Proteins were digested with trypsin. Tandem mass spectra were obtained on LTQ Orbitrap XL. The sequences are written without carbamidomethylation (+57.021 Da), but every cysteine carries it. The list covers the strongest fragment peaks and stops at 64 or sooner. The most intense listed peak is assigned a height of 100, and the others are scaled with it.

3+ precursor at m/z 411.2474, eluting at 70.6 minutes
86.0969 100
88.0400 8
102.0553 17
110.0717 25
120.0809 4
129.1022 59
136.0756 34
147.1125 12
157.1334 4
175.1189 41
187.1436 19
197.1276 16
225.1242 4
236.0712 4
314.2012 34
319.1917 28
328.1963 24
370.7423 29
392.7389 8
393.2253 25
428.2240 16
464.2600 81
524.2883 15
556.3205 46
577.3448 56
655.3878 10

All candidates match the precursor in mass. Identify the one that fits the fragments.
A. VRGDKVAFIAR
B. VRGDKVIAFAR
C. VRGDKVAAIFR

B. b and y ions with a match: 6 for A, 8 for B and 6 for C.

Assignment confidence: confident, 99%
Peak identities:
86.10: imm. L/I
464.26: y4
577.34: y5
556.32: b5
175.12: y1
319.19: b6-H2O++
393.23: y3
328.20: b6++
428.22: b4
655.39: b6
88.04: imm. D
120.08: b2-NH3++